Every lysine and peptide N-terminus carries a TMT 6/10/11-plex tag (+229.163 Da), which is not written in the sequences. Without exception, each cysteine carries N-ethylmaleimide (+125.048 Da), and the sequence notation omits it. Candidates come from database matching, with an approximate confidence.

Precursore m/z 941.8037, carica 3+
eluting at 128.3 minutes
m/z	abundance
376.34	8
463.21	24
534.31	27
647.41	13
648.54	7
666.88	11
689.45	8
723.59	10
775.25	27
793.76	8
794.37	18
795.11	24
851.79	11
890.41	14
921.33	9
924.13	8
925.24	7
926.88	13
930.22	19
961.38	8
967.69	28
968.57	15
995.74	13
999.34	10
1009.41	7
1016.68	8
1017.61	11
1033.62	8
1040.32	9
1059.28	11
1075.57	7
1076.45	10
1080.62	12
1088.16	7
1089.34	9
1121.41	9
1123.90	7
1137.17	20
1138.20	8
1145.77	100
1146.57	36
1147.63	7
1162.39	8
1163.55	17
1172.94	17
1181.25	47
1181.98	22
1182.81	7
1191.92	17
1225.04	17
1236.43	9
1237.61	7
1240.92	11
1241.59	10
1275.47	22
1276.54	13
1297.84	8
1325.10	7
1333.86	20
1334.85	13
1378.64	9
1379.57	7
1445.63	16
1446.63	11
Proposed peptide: ISQMCNMLGLGDMNADQLASK
Estimated confidence: confident, 99%
PTMs: only the fixed ones | Chemical formula: C112[13C]8H201N29[15N]2O38S4 | Calculated mass: 2822.3841 Da | Error: +1.8 ppm | Share of listed intensity explained: 48% | Bonds covered: 13 of 20 | Protein match: ATPase GET3 (Get3, O54984) | Location: 201-221 | Measured neutral mass: 2822.389 Da | Cleavage: one end was not made by the enzyme
Explained peaks: y1 376.34, y2 463.21, y3 534.31, y4 647.41, y4 13C 648.54, b9++ 666.88, b4 689.45, b10++ 723.59, y13++ or y5 775.25, y6 890.41, y7 961.38, b15++ 967.69, y8 1075.57, b18++ 1145.77, b7 1162.39, b19++ 1181.25, b20++ 1225.04, y20++ 1240.92, b8 1275.47, b8 13C 1276.54, y11 1378.64, y11 13C 1379.57, b10 1445.63, b10 13C 1446.63

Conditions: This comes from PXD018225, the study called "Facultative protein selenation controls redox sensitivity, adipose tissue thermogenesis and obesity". Source organism: Mus musculus. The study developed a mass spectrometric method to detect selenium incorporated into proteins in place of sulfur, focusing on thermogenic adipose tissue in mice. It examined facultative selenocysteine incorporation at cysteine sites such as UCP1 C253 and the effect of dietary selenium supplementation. The proteins were cleaved with trypsin. Instrument and fragmentation method: LTQ Orbitrap Velos, CID. Low-resolution MS/MS; allow 0.5 m/z on fragment masses.